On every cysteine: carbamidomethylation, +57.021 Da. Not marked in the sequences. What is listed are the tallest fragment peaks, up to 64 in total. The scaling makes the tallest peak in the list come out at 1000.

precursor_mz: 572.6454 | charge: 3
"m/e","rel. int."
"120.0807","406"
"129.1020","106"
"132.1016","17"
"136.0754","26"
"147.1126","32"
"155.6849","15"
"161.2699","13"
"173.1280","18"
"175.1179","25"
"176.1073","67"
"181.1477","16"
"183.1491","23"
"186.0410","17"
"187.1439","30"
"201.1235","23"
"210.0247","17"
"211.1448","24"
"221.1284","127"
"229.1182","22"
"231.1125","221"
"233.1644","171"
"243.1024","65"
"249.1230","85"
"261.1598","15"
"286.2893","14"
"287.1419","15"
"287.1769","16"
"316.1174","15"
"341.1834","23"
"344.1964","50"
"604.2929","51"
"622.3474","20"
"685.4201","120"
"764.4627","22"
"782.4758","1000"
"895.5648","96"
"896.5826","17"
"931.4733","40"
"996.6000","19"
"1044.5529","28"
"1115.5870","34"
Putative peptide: FLPDKAIDLVDEAAAK
P(correct): 90%
Chemical formula: C78H126N18O25
Theoretical neutral mass: 1714.9142 Da
Precursor mass error: +0.1 ppm
Explained intensity: 30%
Observed mass: 1714.914 Da
Residues the ladder does not order: F1-L2, P3-D4, D8-V10, D11-A15
Labelled peaks:
mz,ion
120.0807,imm(F)
233.1644,a_2
129.1020,y_1-H2O
604.2929,y_6
931.4733,y_9
1115.5870,y_11
147.1126,y_1
1044.5529,y_10
341.1834,int(PDK)
201.1235,y_2-NH3
622.3474,y_12²⁺
261.1598,b_2

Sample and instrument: The sample comes from Arabidopsis thaliana. The study examines which chloroplast iron-sulfur proteins receive [4Fe-4S] clusters from the Arabidopsis transfer protein NFU1. Recorded for this sample: material: seedlings; time: 14 days; extract: anti-GFP co-immunoprecipitate. Digestion: trypsin. Acquisition instrument: Q Exactive. These are deconvoluted peaks, so an ion of higher charge, the precursor included, can appear at its 1+ m/z.